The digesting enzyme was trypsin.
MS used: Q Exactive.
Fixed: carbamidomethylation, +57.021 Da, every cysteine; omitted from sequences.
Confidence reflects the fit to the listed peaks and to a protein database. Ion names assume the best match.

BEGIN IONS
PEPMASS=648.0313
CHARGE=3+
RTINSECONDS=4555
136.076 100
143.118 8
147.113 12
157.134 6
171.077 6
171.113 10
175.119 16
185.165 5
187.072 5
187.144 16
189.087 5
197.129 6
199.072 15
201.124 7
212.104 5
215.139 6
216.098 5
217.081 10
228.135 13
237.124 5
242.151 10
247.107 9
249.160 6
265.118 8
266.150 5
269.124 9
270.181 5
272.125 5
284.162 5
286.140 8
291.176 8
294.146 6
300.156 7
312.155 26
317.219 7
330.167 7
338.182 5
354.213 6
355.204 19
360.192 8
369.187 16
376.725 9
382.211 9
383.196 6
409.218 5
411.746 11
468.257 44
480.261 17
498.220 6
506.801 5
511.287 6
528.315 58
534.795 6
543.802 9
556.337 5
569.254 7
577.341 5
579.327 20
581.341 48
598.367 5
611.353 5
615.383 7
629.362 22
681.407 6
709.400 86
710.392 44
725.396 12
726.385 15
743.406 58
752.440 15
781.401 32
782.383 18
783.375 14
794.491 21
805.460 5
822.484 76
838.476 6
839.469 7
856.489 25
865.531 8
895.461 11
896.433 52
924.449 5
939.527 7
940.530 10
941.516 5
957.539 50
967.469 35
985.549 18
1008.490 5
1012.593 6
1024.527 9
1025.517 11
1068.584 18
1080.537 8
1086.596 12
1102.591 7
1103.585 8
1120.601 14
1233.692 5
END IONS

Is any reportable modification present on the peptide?
No, nothing to report.

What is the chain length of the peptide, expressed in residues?
The peptide has 17 residues.

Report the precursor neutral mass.
First m/z − 1.00728, then × 3: 1941.072 Da.

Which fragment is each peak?
Imm-Y at 136.076; GI-28 internal at 143.118; y1 at 147.113; GI internal at 171.113; TL-28 internal at 187.144; TL-18 internal at 197.129; PN internal at 212.104; TL internal at 215.139; NT internal at 216.098; LN internal at 228.135; YT-28 internal at 237.124; IQ internal at 242.151; YT-18 internal at 247.107; YT internal at 265.118; PNG internal at 269.124; b5^2+ at 291.176; PDV internal at 312.155; y3 at 317.219; b6^2+ at 355.204; b3 at 369.187; PNGI internal at 382.211; b7^2+ at 411.746; b4 at 468.257; y5-17 at 511.287; y5 at 528.315; b9-18^2+ at 534.795; b9^2+ at 543.802; b5 at 581.341; y6-18 at 611.353; y6 at 629.362; a6 at 681.407; b6 at 709.400; y7-18 at 725.396; y7-17 at 726.385; y7 at 743.406; a7 at 794.491; b7-17 at 805.460; b7 at 822.484; y8-18 at 838.476; y8-17 at 839.469; y8 at 856.489; y9-18 at 939.527; y9 at 957.539; b8 at 985.549; b9-18 at 1068.584; b9 at 1086.596; y10-18 at 1102.591; y10-17 at 1103.585; y10 at 1120.601; y11 at 1233.692

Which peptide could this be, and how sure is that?
1. RPDVIQLYTLNTPNGIK, 99%

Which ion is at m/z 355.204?
The signal at m/z 355.204 corresponds to b6^2+, namely the first 6 residues (RPDVIQ), charge 2+.

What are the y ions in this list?
y1, y3, y5, y6, y7, y8, y9, y10 and y11.